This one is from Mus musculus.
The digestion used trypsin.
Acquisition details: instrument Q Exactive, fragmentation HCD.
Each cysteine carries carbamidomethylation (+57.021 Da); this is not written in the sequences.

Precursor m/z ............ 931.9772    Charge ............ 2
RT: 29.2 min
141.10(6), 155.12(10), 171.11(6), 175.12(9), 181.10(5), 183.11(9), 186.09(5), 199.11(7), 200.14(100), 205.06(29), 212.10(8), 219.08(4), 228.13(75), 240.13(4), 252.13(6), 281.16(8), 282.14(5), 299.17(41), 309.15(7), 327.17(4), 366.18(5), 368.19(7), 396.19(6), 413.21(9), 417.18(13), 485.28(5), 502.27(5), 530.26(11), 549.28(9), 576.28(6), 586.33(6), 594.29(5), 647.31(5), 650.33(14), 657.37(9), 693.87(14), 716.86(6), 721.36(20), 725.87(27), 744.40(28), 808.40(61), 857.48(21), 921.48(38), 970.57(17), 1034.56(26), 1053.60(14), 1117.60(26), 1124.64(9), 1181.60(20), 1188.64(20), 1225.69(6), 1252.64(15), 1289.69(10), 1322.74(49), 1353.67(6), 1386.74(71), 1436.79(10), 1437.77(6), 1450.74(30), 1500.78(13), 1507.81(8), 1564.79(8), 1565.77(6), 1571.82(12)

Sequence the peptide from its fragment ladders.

The precursor's neutral mass is 1861.940 Da, given m/z 931.9772 and charge 2+.

The y series is read from the C-terminus and starts from water plus a proton (19.018):
y1 175.12: +156.10 = R
y(n) 549.28: +374.16 = an unresolved gap
y(n) 650.33: +101.05 = T
y(n) 721.36: +71.03 = A
y(n) 808.40: +87.04 = S
y(n) 921.48: +113.08 = L/I
y(n) 1034.56: +113.08 = L/I
y(n) 1181.60: +147.04 = M(+15.99)
y(n) 1252.64: +71.04 = A
y(n) 1353.67: +101.03 = T
y(n) 1450.74: +97.07 = P
y(n) 1564.79: +114.05 = N
Remainder from the last y ion to MH+: 298.16 = an unresolved gap

b series read N-terminus first; origin at a proton (1.007):
b2 228.13: +227.12 = a gap (could be A + R, or L/I + N, or Q + V, in either order)
b3 299.17: +71.04 = A
b4 413.21: +114.04 = N

Reading, N- to C-terminus: {227.12}ANPTAM[+15.9949]LLSAT{374.16}R (unresolved stretches are given as masses). L is written for L/I.

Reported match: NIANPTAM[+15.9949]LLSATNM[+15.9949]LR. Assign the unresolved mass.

- NI: calculated 227.127, observed 227.12
- NM[+15.9949]L: calculated 374.162, observed 374.16
The whole peptide comes to 1861.939 Da, against 1861.940 measured.

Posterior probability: 99%
Peaks accounted for: 175.12 y1+, 549.28 y4+, 650.33 y5+, 721.36 y6+, 808.40 y7+, 921.48 y8+, 1034.56 y9+, 1181.60 y10+, 1252.64 y11+, 1353.67 y12+, 1450.74 y13+, 725.87 y13++, 1564.79 y14+, 228.13 b2+, 299.17 b3+, 413.21 b4+, 485.28 y4-CH4SO+, 586.33 y5-CH4SO+, 657.37 y6-CH4SO+, 744.40 y7-CH4SO+, 857.48 y8-CH4SO+, 970.57 y9-CH4SO+, 1117.60 y10-CH4SO+, 1188.64 y11-CH4SO+, 1289.69 y12-CH4SO+, 1386.74 y13-CH4SO+, 693.87 y13-CH4SO++, 716.86 y13-H2O++, 1500.78 y14-CH4SO+, 1571.82 y15-CH4SO+, 281.16 b3-H2O+, 282.14 b3-NH3+, 396.19 b4-NH3+, 594.29 b6-NH3+, 200.14 a2+, 171.11 internal PT-CO, 181.10 internal PT-H2O, 186.09 internal AN, 199.11 internal PT, 212.10 internal NP, 219.08 internal AM[+15.9949], 417.18 internal PTAM[+15.9949], 530.26 internal PTAM[+15.9949]L